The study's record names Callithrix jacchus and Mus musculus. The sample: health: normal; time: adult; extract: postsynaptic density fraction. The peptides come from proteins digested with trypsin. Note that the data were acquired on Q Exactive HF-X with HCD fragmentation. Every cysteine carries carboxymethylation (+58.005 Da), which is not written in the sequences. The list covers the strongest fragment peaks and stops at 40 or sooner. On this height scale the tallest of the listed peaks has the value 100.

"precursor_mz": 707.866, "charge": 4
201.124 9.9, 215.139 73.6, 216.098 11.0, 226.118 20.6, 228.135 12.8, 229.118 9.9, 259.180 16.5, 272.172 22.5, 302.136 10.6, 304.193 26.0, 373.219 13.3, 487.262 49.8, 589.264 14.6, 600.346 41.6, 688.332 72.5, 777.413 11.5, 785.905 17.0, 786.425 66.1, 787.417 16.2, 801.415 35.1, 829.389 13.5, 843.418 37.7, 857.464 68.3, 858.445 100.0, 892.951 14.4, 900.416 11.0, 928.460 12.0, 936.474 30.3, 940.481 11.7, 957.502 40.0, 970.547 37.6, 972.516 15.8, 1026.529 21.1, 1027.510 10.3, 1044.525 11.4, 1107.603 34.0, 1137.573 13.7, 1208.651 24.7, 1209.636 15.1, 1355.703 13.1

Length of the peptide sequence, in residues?
Its length is 25 residues.

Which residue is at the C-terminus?
Residue: arginine (R).

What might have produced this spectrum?
KLGCEVLGVSVDSQFTHLAWINTPR
Estimated confidence: high

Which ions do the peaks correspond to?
{"internal EV-CO": 201.124, "internal SQ": 216.098, "internal IN": 228.135, "internal EV": 229.118, "y2": 272.172, "internal SVD": 302.136, "y3": 373.219, "y4": 487.262, "b5": 589.264, "y5": 600.346, "b6": 688.332, "y13++": 785.905, "y6": 786.425, "b7": 801.415, "y14++": 843.418, "y7": 857.464, "b8": 858.445, "y15++": 892.951, "y16++": 936.474, "b9-NH3": 940.481, "b9": 957.502, "y8": 970.547, "b10-H2O": 1026.529, "b10-NH3": 1027.510, "b10": 1044.525, "y9": 1107.603, "y10": 1208.651}

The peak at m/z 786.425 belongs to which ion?
That's y6 at m/z 786.425, in other words the last 6 residues (WINTPR), charge 1+.